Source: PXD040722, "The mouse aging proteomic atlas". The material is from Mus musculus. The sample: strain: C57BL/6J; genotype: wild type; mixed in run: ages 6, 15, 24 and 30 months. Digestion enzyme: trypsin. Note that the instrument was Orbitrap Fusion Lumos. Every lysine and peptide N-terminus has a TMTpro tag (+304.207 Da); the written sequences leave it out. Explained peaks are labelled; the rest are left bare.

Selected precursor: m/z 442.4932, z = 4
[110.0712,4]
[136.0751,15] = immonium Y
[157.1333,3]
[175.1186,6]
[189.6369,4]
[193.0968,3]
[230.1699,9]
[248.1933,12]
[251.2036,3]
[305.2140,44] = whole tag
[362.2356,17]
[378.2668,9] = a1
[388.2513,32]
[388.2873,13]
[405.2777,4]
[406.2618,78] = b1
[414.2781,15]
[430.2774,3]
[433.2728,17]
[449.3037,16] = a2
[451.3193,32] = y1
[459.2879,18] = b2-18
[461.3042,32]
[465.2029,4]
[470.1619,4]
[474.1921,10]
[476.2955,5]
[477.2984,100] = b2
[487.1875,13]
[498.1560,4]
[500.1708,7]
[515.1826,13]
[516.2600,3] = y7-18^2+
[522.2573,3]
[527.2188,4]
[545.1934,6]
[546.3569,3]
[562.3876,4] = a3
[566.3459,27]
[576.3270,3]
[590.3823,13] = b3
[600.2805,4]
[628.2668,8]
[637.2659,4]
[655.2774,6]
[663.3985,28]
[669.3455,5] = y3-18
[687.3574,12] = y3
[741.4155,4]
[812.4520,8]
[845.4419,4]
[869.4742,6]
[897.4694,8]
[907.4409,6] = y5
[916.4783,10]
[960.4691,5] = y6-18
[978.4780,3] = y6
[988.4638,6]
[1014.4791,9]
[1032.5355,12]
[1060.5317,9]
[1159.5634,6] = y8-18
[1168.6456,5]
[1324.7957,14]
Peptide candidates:
- TAIQAAGYPDK plus an aluminium ion in place of three protons (+23.958 Da), site not determined | highly likely, 90%
Organism: Mus musculus